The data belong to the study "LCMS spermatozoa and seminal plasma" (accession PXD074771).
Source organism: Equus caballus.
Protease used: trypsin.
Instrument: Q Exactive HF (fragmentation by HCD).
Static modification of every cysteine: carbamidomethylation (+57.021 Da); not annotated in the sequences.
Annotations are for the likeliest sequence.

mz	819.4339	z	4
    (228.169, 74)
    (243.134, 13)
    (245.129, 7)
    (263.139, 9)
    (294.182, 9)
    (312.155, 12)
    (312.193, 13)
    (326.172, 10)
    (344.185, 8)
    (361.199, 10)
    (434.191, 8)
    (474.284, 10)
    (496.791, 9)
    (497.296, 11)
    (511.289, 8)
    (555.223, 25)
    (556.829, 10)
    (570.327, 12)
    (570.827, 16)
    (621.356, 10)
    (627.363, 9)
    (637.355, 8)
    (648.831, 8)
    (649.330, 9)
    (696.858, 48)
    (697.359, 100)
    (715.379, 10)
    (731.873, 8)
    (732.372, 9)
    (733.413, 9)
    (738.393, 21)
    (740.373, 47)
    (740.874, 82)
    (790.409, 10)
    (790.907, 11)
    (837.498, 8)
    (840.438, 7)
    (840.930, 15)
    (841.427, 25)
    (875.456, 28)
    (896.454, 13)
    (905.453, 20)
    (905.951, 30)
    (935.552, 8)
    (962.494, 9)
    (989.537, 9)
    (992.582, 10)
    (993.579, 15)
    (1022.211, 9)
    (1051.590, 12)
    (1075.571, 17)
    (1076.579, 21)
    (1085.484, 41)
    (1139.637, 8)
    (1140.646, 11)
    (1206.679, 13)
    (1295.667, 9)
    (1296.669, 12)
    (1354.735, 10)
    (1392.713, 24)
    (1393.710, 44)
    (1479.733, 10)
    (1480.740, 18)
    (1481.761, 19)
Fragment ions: 361.199 y2+ +WR, 474.284 y3+ +L, 637.355 y4+ +Y, 738.393 y5+ +T, 875.456 y6+ +H, 1075.571 y8+ +SI, 1295.667 y10+ +GY, 1392.713 y11+ +P, 696.858 y11++, 1479.733 y12+ +S, 740.373 y12++, 840.438 y14++ +TV, 312.155 b3+ +DVP, 1206.679 b12+, 731.873 y12-NH3++, 896.454 y15-NH3++, 621.356 b6-H2O+, 294.182 int(PLT-H2O), 312.193 int(PLT), 326.172 int(LET-H2O), 344.185 int(LET), 732.372 y12-NH3++ isotope, 740.874 y12++ isotope, 1076.579 y8+ isotope, 1296.669 y10+ isotope, 1480.740 y12+ isotope
Putative IDs:
1. DVPLTIKDPAVGFLETVSPGYSIHTYLWR [90%]
Modified residues: none
Molecular formula: C154H232N36O43
Monoisotopic mass: 3273.7074 Da
Precursor error: -0.3 ppm
Bonds covered: 12 of 28
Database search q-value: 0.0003
From protein: Glucosylceramidase (GBA1, F6WDY8)
Protein positions: 558-586
Order not fixed by the main ion series: D1-P3, L4-G12, F13-E15, T16-V17, G20-Y21, S22-I23, W28-R29